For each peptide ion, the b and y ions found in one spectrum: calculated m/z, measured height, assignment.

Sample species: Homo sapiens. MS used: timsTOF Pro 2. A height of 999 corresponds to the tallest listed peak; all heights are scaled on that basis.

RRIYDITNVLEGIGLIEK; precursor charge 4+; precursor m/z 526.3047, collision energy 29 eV
516.783 772 b8^2+
559.345 890 y5
566.317 923 b9^2+
672.429 353 y6
715.891 999 b12^2+
729.451 672 y7
858.493 546 y8

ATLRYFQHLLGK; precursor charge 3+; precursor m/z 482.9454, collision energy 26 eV
204.134 211 y2
284.184 488 y5^2+
317.218 270 y3
376.708 199 b6^2+
421.748 125 y7^2+
430.302 339 y4
440.737 298 b7^2+
442.277 250 b4
509.267 999 b8^2+
565.809 412 b9^2+
567.361 414 y5
581.330 173 y9^2+
605.341 263 b5
622.351 261 b10^2+
637.872 634 y10^2+
650.862 211 b11^2+
688.396 695 y11^2+
695.420 19 y6
752.409 229 b6
842.488 166 y7
880.468 623 b7
1005.552 123 y8
1017.526 220 b8

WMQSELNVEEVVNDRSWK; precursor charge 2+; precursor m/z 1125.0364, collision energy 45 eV
446.186 969 b3
533.218 759 b4
576.325 669 y4
662.260 999 b5
805.395 939 y6
1117.498 689 b9
1261.617 430 y10
1345.609 739 b11

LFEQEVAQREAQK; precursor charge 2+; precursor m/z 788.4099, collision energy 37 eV
647.304 491 b5
746.372 535 b6
759.411 999 y6
817.409 762 b7
830.448 324 y7
929.516 517 y8
1058.559 473 y9
1230.611 833 b10
1315.660 579 y11

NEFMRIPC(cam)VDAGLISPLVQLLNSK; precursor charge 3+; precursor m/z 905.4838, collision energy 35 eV
244.093 230 b2
348.188 252 y3
391.161 122 b3
461.272 160 y4
506.313 540 y9^2+
522.202 163 b4
549.830 405 y10^2+
574.273 142 b9^2+
574.356 171 y5
606.372 281 y11^2+
631.786 140 b10^2+
662.914 202 y12^2+
667.305 107 b11^2+
678.303 201 b5
691.424 122 y13^2+
695.816 818 b12^2+
702.414 178 y6
726.943 183 y14^2+
752.358 999 b13^2+
784.456 206 y15^2+
791.387 171 b6
801.483 100 y7
808.900 503 b14^2+
852.416 357 b15^2+
888.440 18 b7
900.942 153 b16^2+
914.567 161 y8
957.484 38 b17^2+
962.532 229 y18^2+
1007.018 163 b18^2+
1011.620 801 y9
1019.074 189 y19^2+
1048.470 158 b8
1071.048 76 b19^2+
1097.125 63 y20^2+
1098.652 672 y10
1127.590 153 b20^2+
1147.539 84 b9
1162.645 219 y21^2+
1184.132 140 b21^2+
1211.736 285 y11
1236.179 168 y22^2+
1241.153 92 b22^2+
1262.566 99 b10
1284.669 209 b23^2+
1324.820 33 y12
1333.603 89 b11
1381.841 127 y13
1390.624 217 b12
1452.878 15 y14
1503.708 87 b13
1567.905 94 y15
1616.792 166 b14

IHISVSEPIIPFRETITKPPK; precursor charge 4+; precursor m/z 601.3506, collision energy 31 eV
251.150 185 b2
319.187 232 b6^2+
341.218 506 y3
342.226 341 y6^2+
364.234 162 b3
432.235 333 b8^2+
451.266 162 b4
469.313 74 y4
550.335 175 b5
570.361 164 y5
637.367 438 b6
657.382 999 y11^2+
683.445 122 y6
713.924 457 y12^2+
745.430 236 b13^2+
766.409 694 b7
770.466 381 y13^2+
818.993 282 y14^2+
863.462 228 b8
927.030 232 y16^2+
976.546 118 b9
976.564 145 y17^2+
1020.080 124 y18^2+
1069.636 126 y9
1089.630 209 b10
1313.758 209 y11

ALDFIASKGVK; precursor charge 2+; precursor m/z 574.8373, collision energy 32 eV
300.155 320 b3
431.298 325 y4
447.224 474 b4
518.330 855 y5
560.308 333 b5
589.367 999 y6
631.345 202 b6
702.451 293 y7
718.377 186 b7
849.519 232 y8
903.493 115 b9
964.546 557 y9
1002.562 269 b10

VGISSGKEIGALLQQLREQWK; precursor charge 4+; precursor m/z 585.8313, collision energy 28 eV
464.759 823 b10^2+
494.272 745 y7^2+
614.844 999 y9^2+
671.385 696 y10^2+
706.904 363 y11^2+
735.415 569 y12^2+
741.420 412 b15^2+
758.404 430 b8
791.957 478 y13^2+
856.478 926 y14^2+
871.488 272 b9
949.036 502 y16^2+
999.547 509 b11

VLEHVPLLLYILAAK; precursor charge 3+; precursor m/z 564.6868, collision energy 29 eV
289.187 417 y3
339.713 424 y6^2+
396.255 557 y7^2+
402.271 284 y4
479.261 321 b4
507.821 406 b9^2+
515.355 324 y5
578.330 999 b5
675.382 136 b6
678.419 656 y6
788.466 549 b7
791.503 358 y7
901.551 442 b8
904.587 203 y8
1014.635 232 b9
1017.671 177 y9
1114.723 217 y10
1592.977 33 y14

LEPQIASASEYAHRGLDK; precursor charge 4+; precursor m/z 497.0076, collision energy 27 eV
243.134 491 b2
262.140 693 y2
398.725 676 y7^2+
432.245 289 y4
468.245 214 b4
480.257 999 y8^2+
544.778 433 y9^2+
581.329 641 b5
588.294 918 y10^2+
588.346 537 y5
623.812 699 y11^2+
667.328 479 y12^2+
702.847 791 y13^2+
725.405 543 y6
759.389 600 y14^2+
796.442 266 y7
823.418 583 y15^2+
959.506 300 y8
1088.548 306 y9

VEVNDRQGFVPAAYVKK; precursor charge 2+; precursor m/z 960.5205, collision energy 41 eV
374.276 640 y3
608.377 999 y5
776.466 87 y7
898.438 650 b8
1045.506 708 b9
1645.833 466 b15